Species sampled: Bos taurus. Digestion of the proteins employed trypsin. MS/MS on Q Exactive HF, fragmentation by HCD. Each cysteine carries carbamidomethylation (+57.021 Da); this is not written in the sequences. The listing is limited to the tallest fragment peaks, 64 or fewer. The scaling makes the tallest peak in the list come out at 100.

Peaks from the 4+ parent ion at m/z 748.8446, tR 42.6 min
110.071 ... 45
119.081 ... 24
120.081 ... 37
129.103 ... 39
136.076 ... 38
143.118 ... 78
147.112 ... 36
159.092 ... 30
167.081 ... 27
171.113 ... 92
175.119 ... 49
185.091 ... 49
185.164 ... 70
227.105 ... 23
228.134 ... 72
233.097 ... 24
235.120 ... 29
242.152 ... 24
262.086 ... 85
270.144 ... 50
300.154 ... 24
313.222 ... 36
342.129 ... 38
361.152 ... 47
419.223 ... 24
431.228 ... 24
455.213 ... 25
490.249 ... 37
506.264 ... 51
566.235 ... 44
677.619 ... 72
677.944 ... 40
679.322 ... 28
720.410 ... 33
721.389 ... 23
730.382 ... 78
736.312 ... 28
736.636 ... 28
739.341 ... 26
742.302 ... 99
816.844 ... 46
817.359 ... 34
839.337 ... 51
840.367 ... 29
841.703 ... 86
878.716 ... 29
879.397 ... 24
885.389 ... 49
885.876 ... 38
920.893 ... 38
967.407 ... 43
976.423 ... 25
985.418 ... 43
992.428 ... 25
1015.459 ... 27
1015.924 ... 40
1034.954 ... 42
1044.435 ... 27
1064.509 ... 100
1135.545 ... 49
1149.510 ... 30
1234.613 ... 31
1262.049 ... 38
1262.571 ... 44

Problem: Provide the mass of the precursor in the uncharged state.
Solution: Using (m/z − 1.00728) × 4, the mass is 2991.349 Da.

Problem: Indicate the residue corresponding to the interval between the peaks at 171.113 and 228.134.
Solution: Observed 57.021, residue mass 57.021, matched to glycine (G).

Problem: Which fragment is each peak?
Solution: y1 at 175.12, y5 at 566.24, y6 at 679.32, y7 at 839.34, y8 at 976.42, y14(2+) at 816.84, y15(2+) at 885.39, y16(2+) at 920.89, y17(2+) at 985.42, y18(2+) at 1034.95, y22(2+) at 1262.05, y22(3+) at 841.70, b2 at 171.11, b3 at 228.13, a2 at 143.12, internal AGL at 242.15, internal GLE at 300.15, internal PED at 342.13, internal PEDL at 455.21, immonium H at 110.07, immonium F at 120.08, immonium Y at 136.08

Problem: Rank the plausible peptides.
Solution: VAGLEPEDLVEAHGTFYTSHCISSGCR
ID confidence: 99%
Likely co-fragmented peptide: TCVAPDIFAENMK, charge 2, m/z 748.35; its peaks: y1 at 147.11, b2 at 262.09, b3 at 361.15, y6 at 739.34, y9 at 1064.51, y10 at 1135.55, y11 at 1234.61